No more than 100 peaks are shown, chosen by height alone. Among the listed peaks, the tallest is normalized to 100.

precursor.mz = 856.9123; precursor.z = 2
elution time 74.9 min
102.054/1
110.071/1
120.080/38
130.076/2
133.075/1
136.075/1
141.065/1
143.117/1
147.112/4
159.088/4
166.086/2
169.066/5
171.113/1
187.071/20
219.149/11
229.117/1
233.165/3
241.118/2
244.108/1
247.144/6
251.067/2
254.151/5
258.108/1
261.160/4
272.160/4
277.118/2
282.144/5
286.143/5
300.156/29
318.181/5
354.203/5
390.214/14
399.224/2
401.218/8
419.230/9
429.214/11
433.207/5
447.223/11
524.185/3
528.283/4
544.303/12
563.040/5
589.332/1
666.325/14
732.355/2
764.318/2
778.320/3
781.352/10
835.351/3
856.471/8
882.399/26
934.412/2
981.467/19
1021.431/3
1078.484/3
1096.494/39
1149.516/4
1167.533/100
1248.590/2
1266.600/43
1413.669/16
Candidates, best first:
#1 EGLFVADVTDFEGWK (confidence 99%)
PTMs: none; Chemical formula: C80H113N17O25; Error: +0.4 ppm; Share of listed intensity explained: 85%; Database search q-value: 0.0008; Peptide ends: one end was not made by the enzyme; Order taken from the database: E1-G2, F11-E12, G13-W14
Fragment annotation: 147.112 [y1] | 390.214 [y3] | 666.325 [y5] | 781.352 [y6] | 882.399 [y7] | 981.467 [y8] | 1096.494 [y9] | 1167.533 [y10] | 1266.600 [y11] | 1413.669 [y12] | 187.071 [b2] | 300.156 [b3] | 447.223 [b4] | 732.355 [b7] | 764.318 [y6-NH3] | 1078.484 [y9-H2O] | 1149.516 [y10-H2O] | 1248.590 [y11-H2O] | 282.144 [b3-H2O] | 429.214 [b4-H2O] | 528.283 [b5-H2O] | 102.054 [a1] | 272.160 [a3] | 419.230 [a4] | 143.117 [int. GL-CO] | 171.113 [int. GL] | 219.149 [int. FV-CO] | 233.165 [int. LF-CO] | 244.108 [int. GW] | 247.144 [int. FV] | 261.160 [int. LF] | 277.118 [int. FE] | 318.181 [int. GLF] | 433.207 [int. FVAD] | 120.080 [immonium F]

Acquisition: The sample was taken from Homo sapiens. Experimental condition: material: amniotic fluid. The protein sample was treated with trypsin for digestion. The instrument was Orbitrap Exploris 480.